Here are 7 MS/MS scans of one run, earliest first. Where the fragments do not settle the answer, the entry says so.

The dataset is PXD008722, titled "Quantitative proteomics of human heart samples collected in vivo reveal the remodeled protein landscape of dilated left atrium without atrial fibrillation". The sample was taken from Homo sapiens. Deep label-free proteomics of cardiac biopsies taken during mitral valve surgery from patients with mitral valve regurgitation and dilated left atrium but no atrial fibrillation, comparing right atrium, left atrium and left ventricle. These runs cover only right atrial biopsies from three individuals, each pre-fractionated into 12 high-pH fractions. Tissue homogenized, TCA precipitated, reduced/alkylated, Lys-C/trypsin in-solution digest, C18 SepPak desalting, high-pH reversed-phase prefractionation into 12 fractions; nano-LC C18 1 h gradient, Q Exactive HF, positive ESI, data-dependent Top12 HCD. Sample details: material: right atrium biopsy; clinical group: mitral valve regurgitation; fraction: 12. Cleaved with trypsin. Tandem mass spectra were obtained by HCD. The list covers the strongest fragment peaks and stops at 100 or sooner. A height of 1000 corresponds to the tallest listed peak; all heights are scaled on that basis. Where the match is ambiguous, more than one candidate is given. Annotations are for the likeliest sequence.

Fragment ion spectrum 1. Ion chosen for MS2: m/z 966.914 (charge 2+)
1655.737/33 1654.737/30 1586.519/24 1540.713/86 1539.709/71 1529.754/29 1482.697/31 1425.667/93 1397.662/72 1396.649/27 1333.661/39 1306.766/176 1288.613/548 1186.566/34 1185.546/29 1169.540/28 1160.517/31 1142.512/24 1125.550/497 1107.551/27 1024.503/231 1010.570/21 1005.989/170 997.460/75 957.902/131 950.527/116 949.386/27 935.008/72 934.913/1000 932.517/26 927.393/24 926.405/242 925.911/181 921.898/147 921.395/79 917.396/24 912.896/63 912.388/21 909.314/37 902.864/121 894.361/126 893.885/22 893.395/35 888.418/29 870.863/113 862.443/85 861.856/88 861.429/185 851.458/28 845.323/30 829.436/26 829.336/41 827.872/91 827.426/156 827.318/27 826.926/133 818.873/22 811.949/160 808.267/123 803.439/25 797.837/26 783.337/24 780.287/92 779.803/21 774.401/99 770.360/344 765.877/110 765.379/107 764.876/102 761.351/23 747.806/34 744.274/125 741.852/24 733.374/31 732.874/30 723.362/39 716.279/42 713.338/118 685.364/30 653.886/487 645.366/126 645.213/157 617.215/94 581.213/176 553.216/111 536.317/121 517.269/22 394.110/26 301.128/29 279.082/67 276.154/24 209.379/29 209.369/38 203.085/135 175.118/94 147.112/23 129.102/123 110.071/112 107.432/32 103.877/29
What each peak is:
ion	m/z
y1	147.112
y2	276.154
y5	645.366
y6	774.401
y8	1024.503
y9	1125.550
y10	1288.613
y11	1425.667
y11(2+)	713.338
y12	1482.697
y12(2+)	741.852
y13	1539.709
y13(2+)	770.360
y14	1654.737
y14(2+)	827.872
y15(2+)	893.395
b2	279.082
b3	394.110
b6	645.213
b7	808.267
b8	909.314
b13(2+)	779.803
b14(2+)	829.336
y1-H2O	129.102
y13-H2O(2+)	761.351
y14-H2O(2+)	818.873
b6-CH4SO	581.213
b7-CH4SO	744.274
b8-CH4SO	845.323
a6	617.215
prec-CH4SO(2+)	934.913
prec-H2O(2+)	957.902
imm. H	110.071
y13+i	1540.713
y14+i	1655.737
Putative IDs: {"M[Oxidation]MN[Deamidated]GGHYTYSENRVEK": "fairly confident, 85%", "MM[Oxidation]N[Deamidated]GGHYTYSENRVEK": "doubtful, 10%"}
Modifications: oxidation on M1 and deamidation on N3; Bond coverage: 13 of 15

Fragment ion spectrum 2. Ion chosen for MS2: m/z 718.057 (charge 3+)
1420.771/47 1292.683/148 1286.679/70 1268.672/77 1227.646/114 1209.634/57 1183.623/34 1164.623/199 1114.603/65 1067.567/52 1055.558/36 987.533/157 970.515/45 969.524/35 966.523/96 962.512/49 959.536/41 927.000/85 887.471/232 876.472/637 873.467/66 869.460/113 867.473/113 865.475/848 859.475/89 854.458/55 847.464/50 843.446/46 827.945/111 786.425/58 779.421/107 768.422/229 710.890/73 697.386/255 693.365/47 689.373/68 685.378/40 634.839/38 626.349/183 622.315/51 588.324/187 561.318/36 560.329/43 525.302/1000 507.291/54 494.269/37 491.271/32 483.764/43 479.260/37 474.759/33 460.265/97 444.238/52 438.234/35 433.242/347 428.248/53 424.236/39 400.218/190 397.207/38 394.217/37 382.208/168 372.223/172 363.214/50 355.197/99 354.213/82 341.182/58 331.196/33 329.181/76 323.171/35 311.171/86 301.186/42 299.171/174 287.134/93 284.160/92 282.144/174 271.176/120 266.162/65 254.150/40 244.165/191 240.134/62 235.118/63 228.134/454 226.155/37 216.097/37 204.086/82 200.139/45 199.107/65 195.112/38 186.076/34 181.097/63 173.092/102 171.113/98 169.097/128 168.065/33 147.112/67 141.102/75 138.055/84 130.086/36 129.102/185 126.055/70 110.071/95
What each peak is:
ion	m/z
y1	147.112
y2	244.165
y3	331.196
y4	428.248
y5	525.302
y6	626.349
y7	697.386
y8	768.422
y9	865.475
y9(2+)	433.242
y10	966.523
y10(2+)	483.764
y11	1067.567
y12	1164.623
y14	1292.683
y15	1420.771
y15(2+)	710.890
y16(2+)	779.421
y17(2+)	827.945
y18(2+)	876.472
y19(2+)	927.000
y20(2+)	962.512
b3	228.134
b4	299.171
b5	400.218
b9	859.475
b11	987.533
b11(2+)	494.269
b14	1286.679
y1-H2O	129.102
y1-NH3	130.086
y2-H2O	226.155
y5-H2O	507.291
y5-H2O(2+)	254.150
y9-H2O	847.464
y9-H2O(2+)	424.236
y10-H2O(2+)	474.759
y18-H2O(2+)	867.473
b5-H2O	382.208
b6-H2O	479.260
b11-H2O	969.524
b11-NH3	970.515
b14-H2O	1268.672
b14-H2O(2+)	634.839
a3	200.139
a4	271.176
a5	372.223
a11	959.536
AP-CO internal	141.102
AP internal	169.097
GL internal	171.113
AT internal	173.092
TP-H2O internal	181.097
PP internal	195.112
TP internal	199.107
PH internal	235.118
PAA internal	240.134
HK internal	266.162
PPS internal	282.144
TPAA internal	341.182
KGAP internal	354.213
PHK internal	363.214
HKGA internal	394.217
PTTP internal	397.207
PAATP internal	438.234
PPHK internal	460.265
PHKGA internal	491.271
PPHKGA internal	588.324
imm. H	110.071
Putative IDs: {"GGLATPPHKGAPTTPAATPPSPK isolated at M+1": "confident, 99%"}
Modifications: none; Bond coverage: 19 of 22

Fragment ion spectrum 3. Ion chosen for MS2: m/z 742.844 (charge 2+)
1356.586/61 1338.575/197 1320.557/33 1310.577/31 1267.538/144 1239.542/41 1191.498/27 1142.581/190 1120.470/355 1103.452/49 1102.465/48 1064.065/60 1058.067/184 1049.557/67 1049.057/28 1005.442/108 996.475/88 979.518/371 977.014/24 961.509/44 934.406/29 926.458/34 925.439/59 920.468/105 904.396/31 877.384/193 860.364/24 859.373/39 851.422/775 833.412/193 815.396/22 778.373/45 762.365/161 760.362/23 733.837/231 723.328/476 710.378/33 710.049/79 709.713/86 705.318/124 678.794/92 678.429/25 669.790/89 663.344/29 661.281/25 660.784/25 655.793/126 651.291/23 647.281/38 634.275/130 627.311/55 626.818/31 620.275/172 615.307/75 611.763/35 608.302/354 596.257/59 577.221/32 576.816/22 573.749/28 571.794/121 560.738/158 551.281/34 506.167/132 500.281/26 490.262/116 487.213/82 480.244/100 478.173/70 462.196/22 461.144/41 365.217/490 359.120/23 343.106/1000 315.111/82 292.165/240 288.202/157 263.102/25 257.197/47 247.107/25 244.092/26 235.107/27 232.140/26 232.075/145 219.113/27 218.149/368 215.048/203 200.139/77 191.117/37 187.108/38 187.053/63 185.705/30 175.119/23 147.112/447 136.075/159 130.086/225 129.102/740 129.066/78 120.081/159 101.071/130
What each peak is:
ion	m/z
y1	147.112
y2	218.149
y3	365.217
y4	480.244
y5	551.281
y6	608.302
y7	723.328
y8	851.422
y9	979.518
y9(2+)	490.262
y10	1142.581
y10(2+)	571.794
b2	215.048
b3	343.106
b4	506.167
b6	762.365
b7	877.384
b8	934.406
b9	1005.442
b10	1120.470
b10(2+)	560.738
b11	1267.538
b12	1338.575
b12(2+)	669.790
y1-H2O	129.102
y1-NH3	130.086
y2-H2O	200.139
y7-H2O	705.318
y8-H2O	833.412
y9-H2O	961.509
y11-H2O(2+)	626.818
y11-NH3(2+)	627.311
b7-H2O	859.373
b7-NH3	860.364
b10-H2O	1102.465
b10-NH3	1103.452
b12-H2O	1320.557
b12-H2O(2+)	660.784
b12-NH3(2+)	661.281
a2	187.053
a3	315.111
a4	478.173
a11	1239.542
a12	1310.577
prec-H2O(2+)	733.837
GA internal	129.066
FA-CO internal	191.117
FA internal	219.113
DF-CO internal	235.107
DGA internal	244.092
KK internal	257.197
DF internal	263.102
YK internal	292.165
DGAD internal	359.120
imm. Q	101.071
imm. F	120.081
imm. Y	136.075
Putative IDs: {"C[Pyro-carbamidomethyl]AQYKKDGADFAK": "leaning, 75%"}

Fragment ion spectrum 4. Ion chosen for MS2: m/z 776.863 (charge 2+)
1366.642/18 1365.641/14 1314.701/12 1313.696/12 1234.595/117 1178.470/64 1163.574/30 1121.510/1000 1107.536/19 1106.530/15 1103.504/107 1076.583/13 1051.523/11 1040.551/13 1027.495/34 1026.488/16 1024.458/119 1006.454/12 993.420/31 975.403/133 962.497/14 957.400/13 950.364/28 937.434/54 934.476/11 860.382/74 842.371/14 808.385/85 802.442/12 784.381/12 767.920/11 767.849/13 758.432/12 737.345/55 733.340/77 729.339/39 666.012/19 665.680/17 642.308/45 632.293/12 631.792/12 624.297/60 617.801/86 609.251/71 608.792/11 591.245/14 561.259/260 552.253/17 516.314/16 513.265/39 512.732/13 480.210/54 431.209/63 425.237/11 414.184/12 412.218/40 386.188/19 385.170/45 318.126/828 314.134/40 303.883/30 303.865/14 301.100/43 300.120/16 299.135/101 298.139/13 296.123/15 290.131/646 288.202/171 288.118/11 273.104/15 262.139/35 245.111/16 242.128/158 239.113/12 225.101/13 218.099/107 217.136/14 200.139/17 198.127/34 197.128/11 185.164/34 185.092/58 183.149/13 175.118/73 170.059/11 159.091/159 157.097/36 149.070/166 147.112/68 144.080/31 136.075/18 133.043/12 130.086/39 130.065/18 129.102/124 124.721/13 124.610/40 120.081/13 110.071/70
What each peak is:
ion	m/z
y1	147.112
y2	262.139
y4	480.210
y5	609.251
y6	737.345
y7	808.385
y8	937.434
y9	1024.458
y9(2+)	512.732
y10	1121.510
y10(2+)	561.259
y11	1234.595
y11(2+)	617.801
y12	1365.641
b2	318.126
b3	431.209
y1-H2O	129.102
y1-NH3	130.086
y2-NH3	245.111
y5-H2O	591.245
y9-H2O	1006.454
y10-H2O	1103.504
y10-H2O(2+)	552.253
y11-H2O(2+)	608.792
a2	290.131
prec-NH3(2+)	767.849
PS-CO internal	157.097
PS internal	185.092
AK internal	200.139
SEA internal	288.118
PSE-H2O internal	296.123
PSE internal	314.134
PSEA internal	385.170
PSEAK internal	513.265
PSEAKE internal	642.308
imm. W	159.091
y12+i	1366.642
Putative IDs: {"WMIPSEAKESMDK isolated at M+1": "confident, 99%"}
Modifications: none; Bond coverage: 11 of 12

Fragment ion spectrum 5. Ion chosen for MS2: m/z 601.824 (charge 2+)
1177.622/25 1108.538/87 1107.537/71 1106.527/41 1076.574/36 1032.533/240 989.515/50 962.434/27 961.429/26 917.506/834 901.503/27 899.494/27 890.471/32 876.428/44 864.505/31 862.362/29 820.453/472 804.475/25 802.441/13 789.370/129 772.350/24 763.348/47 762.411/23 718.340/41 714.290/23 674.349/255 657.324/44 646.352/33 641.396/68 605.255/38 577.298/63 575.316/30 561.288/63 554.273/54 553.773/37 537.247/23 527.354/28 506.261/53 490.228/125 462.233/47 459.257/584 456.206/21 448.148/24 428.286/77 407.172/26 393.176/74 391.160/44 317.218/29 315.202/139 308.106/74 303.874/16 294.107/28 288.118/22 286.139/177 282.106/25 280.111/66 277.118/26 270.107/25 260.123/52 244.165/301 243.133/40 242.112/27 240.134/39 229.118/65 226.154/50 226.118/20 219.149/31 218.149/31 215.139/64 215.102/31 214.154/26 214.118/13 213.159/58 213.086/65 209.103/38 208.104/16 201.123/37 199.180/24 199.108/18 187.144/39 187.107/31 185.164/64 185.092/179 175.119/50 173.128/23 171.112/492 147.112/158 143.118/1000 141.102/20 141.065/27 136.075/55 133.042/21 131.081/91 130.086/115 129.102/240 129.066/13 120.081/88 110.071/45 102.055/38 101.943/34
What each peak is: no ion series assigned
Putative IDs: not identified

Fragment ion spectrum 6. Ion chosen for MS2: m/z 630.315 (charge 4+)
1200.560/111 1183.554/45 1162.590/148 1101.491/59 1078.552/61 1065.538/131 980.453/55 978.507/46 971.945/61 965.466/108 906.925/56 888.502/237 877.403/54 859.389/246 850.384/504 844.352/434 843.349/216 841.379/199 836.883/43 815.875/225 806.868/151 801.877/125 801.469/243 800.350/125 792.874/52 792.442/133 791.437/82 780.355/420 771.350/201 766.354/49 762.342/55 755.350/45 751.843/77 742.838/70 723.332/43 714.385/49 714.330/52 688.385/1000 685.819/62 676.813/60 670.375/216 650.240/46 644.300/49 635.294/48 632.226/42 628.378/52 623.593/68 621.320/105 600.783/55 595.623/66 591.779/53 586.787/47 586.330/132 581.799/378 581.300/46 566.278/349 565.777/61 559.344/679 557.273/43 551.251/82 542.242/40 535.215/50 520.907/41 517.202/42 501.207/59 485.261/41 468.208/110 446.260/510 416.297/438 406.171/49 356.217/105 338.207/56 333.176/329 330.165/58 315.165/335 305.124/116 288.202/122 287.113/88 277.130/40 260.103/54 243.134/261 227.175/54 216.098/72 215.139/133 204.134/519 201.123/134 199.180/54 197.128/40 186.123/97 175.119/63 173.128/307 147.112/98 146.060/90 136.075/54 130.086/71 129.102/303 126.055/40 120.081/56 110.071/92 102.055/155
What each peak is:
ion	m/z
y1	147.112
y2	204.134
y3	333.176
y4	446.260
y5	559.344
y6	688.385
y7	801.469
y8	888.502
b2	305.124
b3	406.171
b4	535.215
b5	650.240
b7	877.403
b9	1101.491
b9(2+)	551.251
b10	1200.560
b10(2+)	600.783
b11(2+)	644.300
b13(2+)	723.332
b14(2+)	751.843
b15(2+)	780.355
b16(2+)	815.875
b17(2+)	859.389
b19(2+)	980.453
y1-H2O	129.102
y1-NH3	130.086
y2-H2O	186.123
y3-H2O	315.165
y6-H2O	670.375
b2-H2O	287.113
b4-H2O	517.202
b5-H2O	632.226
b9-H2O(2+)	542.242
b10-H2O(2+)	591.779
b11-H2O(2+)	635.294
b12-H2O(2+)	685.819
b13-H2O(2+)	714.330
b14-H2O(2+)	742.838
b15-H2O(2+)	771.350
b16-H2O(2+)	806.868
b17-H2O(2+)	850.384
b18-H2O(2+)	906.925
b19-NH3(2+)	971.945
a2	277.130
SL-CO internal	173.128
LL-CO internal	199.180
SL internal	201.123
LE-CO internal	215.139
NT internal	216.098
LL internal	227.175
LE internal	243.134
SLE internal	330.165
LEL-H2O internal	338.207
LEL internal	356.217
ELLE internal	485.261
imm. E	102.055
imm. H	110.071
Putative IDs: {"W[Trp->Kynurenin]NTEDKVSHVSTGGGASLELLEGK": "fairly confident, 85%"}
Modifications: oxidation to kynurenine on W1; Bond coverage: 19 of 23

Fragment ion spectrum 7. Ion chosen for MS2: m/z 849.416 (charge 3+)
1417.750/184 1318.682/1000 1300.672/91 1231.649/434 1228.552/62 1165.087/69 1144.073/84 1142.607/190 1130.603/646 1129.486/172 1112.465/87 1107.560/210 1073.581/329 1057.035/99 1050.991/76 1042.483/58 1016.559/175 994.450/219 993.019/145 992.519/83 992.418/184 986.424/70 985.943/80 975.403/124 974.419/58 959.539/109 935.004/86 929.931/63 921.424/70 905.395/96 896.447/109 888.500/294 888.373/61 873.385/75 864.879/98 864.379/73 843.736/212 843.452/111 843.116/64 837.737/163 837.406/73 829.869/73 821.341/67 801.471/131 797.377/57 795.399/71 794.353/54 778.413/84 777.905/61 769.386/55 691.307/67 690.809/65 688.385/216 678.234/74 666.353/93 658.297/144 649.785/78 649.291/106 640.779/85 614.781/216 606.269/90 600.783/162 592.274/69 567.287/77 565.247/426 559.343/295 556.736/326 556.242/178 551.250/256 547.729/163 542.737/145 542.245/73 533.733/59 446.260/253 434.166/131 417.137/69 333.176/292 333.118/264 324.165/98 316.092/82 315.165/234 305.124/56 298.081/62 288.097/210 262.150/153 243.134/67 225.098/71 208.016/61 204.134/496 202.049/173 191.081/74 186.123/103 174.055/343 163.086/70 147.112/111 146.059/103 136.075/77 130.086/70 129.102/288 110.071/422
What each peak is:
ion	m/z
y1	147.112
y2	204.134
y3	333.176
y4	446.260
y5	559.343
y6	688.385
y7	801.471
y8	888.500
y9	959.539
y10	1016.559
y11	1073.581
y12	1130.603
y13	1231.649
y14	1318.682
y15	1417.750
y16(2+)	777.905
y19(2+)	935.004
y20(2+)	992.519
y21(2+)	1057.035
y22(2+)	1107.560
b2	333.118
b3	434.166
b5	678.234
b7	905.395
b9	1129.486
b9(2+)	565.247
b10	1228.552
b10(2+)	614.781
b11(2+)	658.297
b15(2+)	794.353
b16(2+)	829.869
b17(2+)	873.385
b18(2+)	929.931
b19(2+)	994.450
b20(2+)	1050.991
y1-H2O	129.102
y1-NH3	130.086
y2-H2O	186.123
y3-H2O	315.165
y14-H2O	1300.672
b2-NH3	316.092
b3-NH3	417.137
b7-NH3	888.373
b8-H2O	974.419
b8-NH3	975.403
b9-NH3	1112.465
b9-H2O(2+)	556.242
b9-NH3(2+)	556.736
b10-NH3(2+)	606.269
b11-H2O(2+)	649.291
b11-NH3(2+)	649.785
b17-H2O(2+)	864.379
b17-NH3(2+)	864.879
b18-NH3(2+)	921.424
b19-NH3(2+)	985.943
b20-NH3(2+)	1042.483
a1	191.081
a2	305.124
prec-NH3(3+)	843.736
SH internal	225.098
LE internal	243.134
VSH internal	324.165
imm. H	110.071
y16(2+)+i	778.413
y20(2+)+i	993.019
Putative IDs: {"W[Dioxidation]NTEDKVSHVSTGGGASLELLEGK": "fairly confident, 90%"}
Modifications: dioxidation on W1; Bond coverage: 21 of 23